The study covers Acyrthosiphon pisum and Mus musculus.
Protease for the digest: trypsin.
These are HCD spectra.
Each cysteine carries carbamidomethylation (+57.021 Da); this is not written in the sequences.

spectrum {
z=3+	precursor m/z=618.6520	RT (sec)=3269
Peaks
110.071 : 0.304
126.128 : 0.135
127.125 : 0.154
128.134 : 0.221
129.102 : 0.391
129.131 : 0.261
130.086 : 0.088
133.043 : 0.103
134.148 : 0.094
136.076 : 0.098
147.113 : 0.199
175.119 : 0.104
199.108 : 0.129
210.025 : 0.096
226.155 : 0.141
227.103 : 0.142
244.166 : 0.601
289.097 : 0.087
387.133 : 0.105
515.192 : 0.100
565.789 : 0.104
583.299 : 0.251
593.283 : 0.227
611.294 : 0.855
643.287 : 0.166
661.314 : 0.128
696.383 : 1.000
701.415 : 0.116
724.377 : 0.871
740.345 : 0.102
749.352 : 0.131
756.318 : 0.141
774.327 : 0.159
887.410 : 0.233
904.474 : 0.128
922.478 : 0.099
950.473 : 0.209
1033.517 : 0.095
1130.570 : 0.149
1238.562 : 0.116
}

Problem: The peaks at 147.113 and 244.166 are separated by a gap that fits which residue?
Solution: Delta = 97.053; match: proline (P) (residue mass 97.053).

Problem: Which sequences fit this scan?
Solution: FRGYSIPECQKMLPK - very strong

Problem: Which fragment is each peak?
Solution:
147.113  y1 +K
244.166  y2 +P
904.474  y7
1033.517  y8 +E
1130.570  y9 +P
565.789  y9++
611.294  b5
724.377  b6 +I
950.473  b8 +PE
1238.562  b10 +CQ
749.352  b12++ +KM
129.102  y1-H2O
130.086  y1-NH3
226.155  y2-H2O
593.283  b5-H2O
740.345  b12-H2O++
583.299  a5
696.383  a6
922.478  a8
199.108  internal PE-CO
227.103  internal PE
289.097  internal CQ
387.133  internal PEC
515.192  internal PECQ
643.287  internal PECQK
774.327  internal PECQKM
133.043  imm(C(cam))
136.076  imm(Y)